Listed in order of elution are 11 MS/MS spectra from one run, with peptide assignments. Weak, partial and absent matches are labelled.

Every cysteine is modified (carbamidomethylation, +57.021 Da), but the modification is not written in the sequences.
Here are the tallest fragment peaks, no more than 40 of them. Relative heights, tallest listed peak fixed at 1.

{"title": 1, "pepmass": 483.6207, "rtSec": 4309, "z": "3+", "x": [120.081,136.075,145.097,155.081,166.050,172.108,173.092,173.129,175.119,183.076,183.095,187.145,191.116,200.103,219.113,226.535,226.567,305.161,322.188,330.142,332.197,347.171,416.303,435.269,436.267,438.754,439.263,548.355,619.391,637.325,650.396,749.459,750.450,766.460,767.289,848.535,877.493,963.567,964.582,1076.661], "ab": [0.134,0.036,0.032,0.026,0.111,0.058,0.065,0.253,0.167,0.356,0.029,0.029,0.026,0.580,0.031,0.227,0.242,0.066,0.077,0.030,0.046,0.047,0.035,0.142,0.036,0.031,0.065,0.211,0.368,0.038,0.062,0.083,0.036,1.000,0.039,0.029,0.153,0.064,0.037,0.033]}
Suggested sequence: TVTALDVVYALKR (confidence 0.90)
Modifications: none | Molecular formula: C66H113N17O19 | Share of listed intensity explained: 15% | Precursor neutral mass: 1447.840 Da
Peak annotations: 136.075 imm Y, 173.129 a2, 175.119 y1, 416.303 y3, 650.396 y5, 749.459 y6, 848.535 y7, 963.567 y8, 1076.661 y9
Probable second peptide in the scan: AQFAILFR, 2+, precursor 483.28. Ions: 200.103 b2, 322.188 y2, 347.171 b3, 435.269 y3, 548.355 y4, 619.391 y5, 766.460 y6

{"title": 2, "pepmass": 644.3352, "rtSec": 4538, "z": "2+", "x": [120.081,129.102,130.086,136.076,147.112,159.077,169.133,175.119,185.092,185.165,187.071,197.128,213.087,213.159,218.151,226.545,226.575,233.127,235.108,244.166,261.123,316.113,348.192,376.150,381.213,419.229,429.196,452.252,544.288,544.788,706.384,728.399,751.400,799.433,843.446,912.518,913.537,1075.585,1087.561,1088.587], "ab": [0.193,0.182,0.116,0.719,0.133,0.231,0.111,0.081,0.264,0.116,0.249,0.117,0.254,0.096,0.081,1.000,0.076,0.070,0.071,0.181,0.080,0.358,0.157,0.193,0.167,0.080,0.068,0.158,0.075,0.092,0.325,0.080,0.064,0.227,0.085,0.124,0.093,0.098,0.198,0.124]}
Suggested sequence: DPYLAYIAYAK (confidence 0.99)
Modifications: none | Molecular formula: C63H90N12O17 | Share of listed intensity explained: 42% | Precursor neutral mass: 1286.656 Da
Peak annotations: 129.102 y1-H2O, 130.086 y1-NH3, 136.076 imm Y, 147.112 y1, 185.092 a2, 213.087 b2, 218.151 y2, 348.192 int(YLA), 376.150 b3, 381.213 y3, 419.229 int(AYIA), 452.252 y4, 728.399 y6, 799.433 y7, 912.518 y8, 1075.585 y9
Probable second peptide in the scan: DAEIVITTPFHPGYLTR, 3+, precursor 644.01. Ions: 175.119 y1, 187.071 b2, 316.113 b3, 429.196 b4, 706.384 y6, 843.446 b8, 1087.561 b10

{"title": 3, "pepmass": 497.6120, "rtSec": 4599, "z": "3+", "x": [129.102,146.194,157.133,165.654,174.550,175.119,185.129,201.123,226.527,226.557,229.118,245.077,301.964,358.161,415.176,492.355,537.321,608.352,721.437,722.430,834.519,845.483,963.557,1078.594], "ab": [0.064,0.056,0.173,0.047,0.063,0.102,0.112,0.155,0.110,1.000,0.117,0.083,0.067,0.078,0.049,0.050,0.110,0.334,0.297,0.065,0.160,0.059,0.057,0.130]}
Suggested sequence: IADIDELLAAYKR (confidence 0.99)
Modifications: none | Molecular formula: C67H111N17O21 | Share of listed intensity explained: 54% | Precursor neutral mass: 1489.814 Da
Peak annotations: 157.133 a2, 175.119 y1, 185.129 b2, 201.123 int(DI-CO), 229.118 int(DI), 245.077 int(DE), 358.161 int(IDE), 537.321 y4, 608.352 y5, 721.437 y6, 834.519 y7, 963.557 y8, 1078.594 y9

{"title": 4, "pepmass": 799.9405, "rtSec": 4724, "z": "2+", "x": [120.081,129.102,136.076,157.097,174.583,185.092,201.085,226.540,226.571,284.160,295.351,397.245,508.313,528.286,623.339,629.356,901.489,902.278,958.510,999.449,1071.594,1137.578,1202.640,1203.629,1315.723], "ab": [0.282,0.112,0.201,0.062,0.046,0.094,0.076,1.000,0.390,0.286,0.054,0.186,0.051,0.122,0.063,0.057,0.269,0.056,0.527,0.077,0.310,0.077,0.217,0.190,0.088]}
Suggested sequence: SPVIMIGPGTGVAPFR (confidence 0.90)
Modifications: none | Molecular formula: C73H119N19O19S | Share of listed intensity explained: 50% | Precursor neutral mass: 1597.866 Da
Peak annotations: 120.081 imm F, 157.097 a2, 185.092 b2, 284.160 b3, 397.245 b4, 528.286 b5, 901.489 y9, 958.510 y10, 1071.594 y11, 1202.640 y12, 1315.723 y13

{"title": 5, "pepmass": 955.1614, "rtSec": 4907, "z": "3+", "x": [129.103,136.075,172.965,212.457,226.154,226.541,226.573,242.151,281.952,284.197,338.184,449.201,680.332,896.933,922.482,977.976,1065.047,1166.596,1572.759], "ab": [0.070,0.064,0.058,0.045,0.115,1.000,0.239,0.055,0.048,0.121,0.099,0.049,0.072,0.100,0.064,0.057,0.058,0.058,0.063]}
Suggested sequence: IGIIQFQLSAPKPDM[+15.9949]DNTVVINDYR (confidence 0.60); or something else (confidence 0.40)
Precursor neutral mass: 2862.462 Da
Peak annotations: 136.075 imm Y, 284.197 b3, 338.184 y2, 680.332 y5, 896.933 y15(2+)

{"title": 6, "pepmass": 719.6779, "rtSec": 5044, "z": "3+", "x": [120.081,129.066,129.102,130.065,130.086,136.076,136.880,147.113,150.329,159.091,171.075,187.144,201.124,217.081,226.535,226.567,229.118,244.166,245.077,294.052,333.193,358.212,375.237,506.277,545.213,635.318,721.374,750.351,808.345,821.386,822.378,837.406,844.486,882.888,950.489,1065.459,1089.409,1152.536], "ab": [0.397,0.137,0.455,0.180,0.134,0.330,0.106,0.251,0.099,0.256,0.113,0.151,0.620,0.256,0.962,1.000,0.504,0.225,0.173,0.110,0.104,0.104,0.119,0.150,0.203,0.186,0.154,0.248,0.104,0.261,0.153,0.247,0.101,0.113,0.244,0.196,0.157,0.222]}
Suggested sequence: TDTIKIFCLDEADEMLSR (confidence 0.90)
Modifications: only the fixed ones | Molecular formula: C91H149N23O33S2 | Share of listed intensity explained: 21% | Precursor neutral mass: 2156.012 Da
Peak annotations: 120.081 imm F, 217.081 b2, 358.212 y3-NH3, 375.237 y3, 506.277 y4, 635.318 y5, 750.351 y6, 821.386 y7, 882.888 b15-H2O(2+), 1065.459 y9

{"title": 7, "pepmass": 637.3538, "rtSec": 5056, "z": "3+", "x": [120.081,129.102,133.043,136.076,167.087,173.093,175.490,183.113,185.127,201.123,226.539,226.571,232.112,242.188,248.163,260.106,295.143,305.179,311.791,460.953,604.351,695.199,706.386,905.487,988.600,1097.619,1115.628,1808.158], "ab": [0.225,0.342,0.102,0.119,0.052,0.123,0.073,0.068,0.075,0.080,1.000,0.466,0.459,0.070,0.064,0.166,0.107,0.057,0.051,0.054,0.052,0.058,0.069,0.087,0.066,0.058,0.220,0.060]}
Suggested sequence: CVFFLKPLLESGTLGTK (confidence 0.90)
Modifications: only the fixed ones | Molecular formula: C89H144N20O24S | Share of listed intensity explained: 42% | Precursor neutral mass: 1909.040 Da
Peak annotations: 120.081 imm F, 129.102 y1-H2O, 133.043 a1, 201.123 y4-NH3(2+), 232.112 a2, 248.163 y2, 260.106 b2, 305.179 y3, 905.487 y9, 1097.619 y11-H2O, 1115.628 y11

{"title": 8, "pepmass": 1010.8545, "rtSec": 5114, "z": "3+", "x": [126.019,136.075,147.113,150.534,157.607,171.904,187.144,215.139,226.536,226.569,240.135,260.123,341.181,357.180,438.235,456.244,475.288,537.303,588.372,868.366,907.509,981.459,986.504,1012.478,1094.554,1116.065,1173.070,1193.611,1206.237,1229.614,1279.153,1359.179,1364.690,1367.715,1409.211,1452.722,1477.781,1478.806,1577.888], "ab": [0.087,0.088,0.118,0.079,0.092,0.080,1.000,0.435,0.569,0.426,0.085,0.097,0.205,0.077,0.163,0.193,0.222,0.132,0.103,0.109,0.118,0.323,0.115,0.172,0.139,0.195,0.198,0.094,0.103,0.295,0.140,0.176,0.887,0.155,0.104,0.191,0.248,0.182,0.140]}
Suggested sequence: TLTGTVIDSGDGVTHVIPCAEGYVIGSAIK (confidence 0.90)
Modifications: only the fixed ones | Molecular formula: C132H216N34O45S | Share of listed intensity explained: 49% | Precursor neutral mass: 3029.542 Da
Peak annotations: 136.075 imm Y, 147.113 y1, 157.607 y3-NH3(2+), 187.144 a2, 215.139 b2, 260.123 int(TGT), 456.244 b5-H2O, 475.288 y5, 588.372 y6, 1173.070 y23(2+), 1229.614 y24(2+), 1279.153 y25(2+), 1364.690 y13, 1477.781 y14

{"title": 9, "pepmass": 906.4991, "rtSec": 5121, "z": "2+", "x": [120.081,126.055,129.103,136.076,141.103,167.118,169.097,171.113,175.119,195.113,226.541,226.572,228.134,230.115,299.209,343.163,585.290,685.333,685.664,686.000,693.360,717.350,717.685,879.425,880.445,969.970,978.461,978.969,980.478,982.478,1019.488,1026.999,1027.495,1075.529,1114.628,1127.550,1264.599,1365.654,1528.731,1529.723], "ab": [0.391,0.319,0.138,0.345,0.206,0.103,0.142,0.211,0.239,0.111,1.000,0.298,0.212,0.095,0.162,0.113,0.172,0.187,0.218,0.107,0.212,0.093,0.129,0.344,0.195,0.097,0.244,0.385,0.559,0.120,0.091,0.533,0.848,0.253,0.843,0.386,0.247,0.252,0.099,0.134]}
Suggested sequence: GDLGIEIPPSQVFLAQK (confidence 0.60); or something else (confidence 0.40)
Precursor neutral mass: 1810.984 Da
Peak annotations: 120.081 imm F, 129.103 y1-H2O, 343.163 b4, 585.290 b6, 1114.628 y10

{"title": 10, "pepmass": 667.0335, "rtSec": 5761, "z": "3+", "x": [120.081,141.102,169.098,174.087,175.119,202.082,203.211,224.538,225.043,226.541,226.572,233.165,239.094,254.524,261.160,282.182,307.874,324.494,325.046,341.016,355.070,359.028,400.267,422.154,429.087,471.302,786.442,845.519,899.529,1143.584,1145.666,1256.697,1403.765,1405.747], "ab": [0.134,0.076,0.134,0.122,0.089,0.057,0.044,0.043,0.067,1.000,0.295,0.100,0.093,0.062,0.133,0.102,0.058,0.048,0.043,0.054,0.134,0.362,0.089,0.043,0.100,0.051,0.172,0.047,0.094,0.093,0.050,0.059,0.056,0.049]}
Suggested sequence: NSPAIIFIDEIDSIAPKR (confidence 0.99)
Modifications: none | Molecular formula: C90H147N23O28 | Share of listed intensity explained: 27% | Precursor neutral mass: 1998.079 Da
Peak annotations: 120.081 imm F, 174.087 a2, 175.119 y1, 202.082 b2, 282.182 int(PAI), 400.267 y3, 471.302 y4, 786.442 y7, 899.529 y8, 1143.584 y10, 1256.697 y11, 1403.765 y12

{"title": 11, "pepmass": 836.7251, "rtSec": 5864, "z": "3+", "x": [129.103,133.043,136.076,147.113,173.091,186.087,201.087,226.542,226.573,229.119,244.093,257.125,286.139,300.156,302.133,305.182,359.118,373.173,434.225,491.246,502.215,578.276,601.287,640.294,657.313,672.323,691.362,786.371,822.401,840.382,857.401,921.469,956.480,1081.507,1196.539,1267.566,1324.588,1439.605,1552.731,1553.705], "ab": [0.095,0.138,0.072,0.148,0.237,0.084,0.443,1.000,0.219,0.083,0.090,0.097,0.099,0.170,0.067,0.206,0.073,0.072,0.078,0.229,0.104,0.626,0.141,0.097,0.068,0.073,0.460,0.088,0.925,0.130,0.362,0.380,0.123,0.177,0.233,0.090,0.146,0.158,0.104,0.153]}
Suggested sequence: AEVSDVANAVLDGADCVMLSGESAK (confidence 0.99)
Modifications: only the fixed ones | Molecular formula: C102H170N28O41S2 | Share of listed intensity explained: 79% | Precursor neutral mass: 2507.153 Da
Peak annotations: 129.103 y1-H2O, 133.043 imm C(cam), 147.113 y1, 173.091 a2, 186.087 int(AN), 201.087 b2, 229.119 int(EV), 244.093 int(DGA), 257.125 int(ANA), 286.139 int(DVA), 300.156 b3, 302.133 int(VSD), 305.182 y3, 359.118 int(DGAD), 373.173 int(SDVA), 434.225 y4, 491.246 y5, 502.215 b5, 578.276 y6, 601.287 b6, 672.323 b7, 691.362 y7, 786.371 b8, 822.401 y8, 840.382 b9-NH3, 857.401 b9, 921.469 y9, 956.480 b10, 1081.507 y10, 1196.539 y11, 1267.566 y12, 1324.588 y13, 1439.605 y14

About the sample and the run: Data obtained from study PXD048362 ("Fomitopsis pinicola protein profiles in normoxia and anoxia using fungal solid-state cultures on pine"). Species of origin: Fomitopsis pinicola. Shotgun proteomics compared the brown-rot fungus Fomitopsis pinicola grown in solid-state culture on pine wood under normoxia (air) and anoxia (nitrogen). The aim was to characterise the molecular changes, including wood-degrading enzymes, induced by each atmosphere. Cleavage enzyme: trypsin. Measured on Orbitrap Exploris 480.